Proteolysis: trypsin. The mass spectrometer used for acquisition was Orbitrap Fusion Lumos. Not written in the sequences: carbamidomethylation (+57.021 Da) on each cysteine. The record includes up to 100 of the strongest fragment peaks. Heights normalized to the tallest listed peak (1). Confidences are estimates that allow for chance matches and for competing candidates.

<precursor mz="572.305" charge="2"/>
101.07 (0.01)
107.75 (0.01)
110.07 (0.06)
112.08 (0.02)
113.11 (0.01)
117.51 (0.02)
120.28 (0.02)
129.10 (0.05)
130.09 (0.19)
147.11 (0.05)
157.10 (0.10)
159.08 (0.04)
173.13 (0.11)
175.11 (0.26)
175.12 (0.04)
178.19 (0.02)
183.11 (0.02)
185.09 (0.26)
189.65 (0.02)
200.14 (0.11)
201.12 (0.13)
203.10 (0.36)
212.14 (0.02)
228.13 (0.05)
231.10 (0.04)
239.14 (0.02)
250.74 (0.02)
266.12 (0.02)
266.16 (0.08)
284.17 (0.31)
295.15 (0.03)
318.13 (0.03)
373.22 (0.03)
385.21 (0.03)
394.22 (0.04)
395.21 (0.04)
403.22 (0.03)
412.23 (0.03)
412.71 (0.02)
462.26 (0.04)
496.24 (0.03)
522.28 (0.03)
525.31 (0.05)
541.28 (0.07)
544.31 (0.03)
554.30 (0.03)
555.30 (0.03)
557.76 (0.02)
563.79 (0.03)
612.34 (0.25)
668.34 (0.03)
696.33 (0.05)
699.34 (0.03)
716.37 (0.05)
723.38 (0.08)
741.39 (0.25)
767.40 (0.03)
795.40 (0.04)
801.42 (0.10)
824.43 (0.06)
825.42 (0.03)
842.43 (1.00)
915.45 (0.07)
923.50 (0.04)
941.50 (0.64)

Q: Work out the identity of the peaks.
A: y1+ +K 147.11; y2+ +H 284.17; y3+ +Q 412.23; y4+ +L 525.31; y5+ +S 612.34; y6+ +E 741.39; y7+ +T 842.43; y8+ +V 941.50; b2+ +TT 203.10; b4+ +VT 403.22; y1-H2O+ 129.10; y1-NH3+ 130.09; y2-H2O+ 266.16; y3-H2O+ 394.22; y3-NH3+ 395.21; y6-H2O+ 723.38; y7-H2O+ 824.43; y7-H2O++ 412.71; y8-H2O+ 923.50; y8-H2O++ 462.26; b2-H2O+ 185.09; b4-H2O+ 385.21; a2+ 175.11; parent-NH3++ 563.79; TV-CO internal 173.13; TV-H2O internal 183.11; TV internal 201.12; TE internal 231.10; QH internal 266.12; TES internal 318.13; immonium Q 101.07; immonium H 110.07

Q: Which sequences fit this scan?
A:
  TTVTESLQHK (99%)

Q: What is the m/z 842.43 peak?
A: It is y7+ at m/z 842.43: the last 7 residues (TESLQHK), charge 1+.

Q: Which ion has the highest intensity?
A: m/z 842.43 is due to y7+, that is, the last 7 residues (TESLQHK), charge 1+.

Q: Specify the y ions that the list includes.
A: y1, y2, y3, y4, y5, y6, y7 and y8.